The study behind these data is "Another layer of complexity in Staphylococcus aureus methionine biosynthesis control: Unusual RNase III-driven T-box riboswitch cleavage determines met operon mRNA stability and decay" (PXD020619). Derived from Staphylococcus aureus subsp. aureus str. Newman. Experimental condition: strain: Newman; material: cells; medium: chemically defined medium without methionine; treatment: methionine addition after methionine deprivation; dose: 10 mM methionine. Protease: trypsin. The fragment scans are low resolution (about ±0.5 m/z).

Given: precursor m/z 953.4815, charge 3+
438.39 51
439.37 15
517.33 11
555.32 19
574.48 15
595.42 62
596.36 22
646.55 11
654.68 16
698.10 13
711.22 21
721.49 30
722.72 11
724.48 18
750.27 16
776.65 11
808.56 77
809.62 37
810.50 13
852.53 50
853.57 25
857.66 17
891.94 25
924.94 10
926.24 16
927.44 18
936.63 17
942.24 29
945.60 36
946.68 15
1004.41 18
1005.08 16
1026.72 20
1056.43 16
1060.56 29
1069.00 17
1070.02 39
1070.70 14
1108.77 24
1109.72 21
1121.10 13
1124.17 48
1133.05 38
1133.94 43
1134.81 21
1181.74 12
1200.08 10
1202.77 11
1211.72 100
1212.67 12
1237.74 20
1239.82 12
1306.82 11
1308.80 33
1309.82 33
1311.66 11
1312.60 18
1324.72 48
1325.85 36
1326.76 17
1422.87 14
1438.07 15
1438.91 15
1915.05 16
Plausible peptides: {"AR(+10)EIDEQPETELLSEYHSFK(+8)PVGR(+10)": 0.99}
Modifications: a heavy SILAC label on R2, a heavy SILAC label on K20 and a heavy SILAC label on R24
Chemical formula: C106[13C]18H192N24[15N]10O42
Calculated monoisotopic mass: 2857.4241 Da
Mass error: -0.5 ppm
Intensity explained: 48%
Protein match: DNA-directed RNA polymerase subunit omega (rpoZ, P66725)
Order taken from the database: A1-D5, P8-E11, P21-R24
Labelled peaks: 808.56 y_7, 595.42 b_5, 438.39 y_4, 852.53 b_7, 1324.72 y_11, 1133.05 y_19^2+, 809.62 y_7 isotope, 945.60 y_8, 1325.85 y_11 isotope, 1308.80 b_11, 1309.82 b_11 isotope, 721.49 y_6, 1060.56 b_9-18 or b_18-18^2+, 853.57 b_7 isotope, 1108.77 y_9, 596.36 b_5 isotope, 1237.74 y_10, 1004.41 y_17^2+, 724.48 b_6, 946.68 y_8 isotope, 439.37 y_4 isotope, 574.48 y_5, 1306.82 y_11-18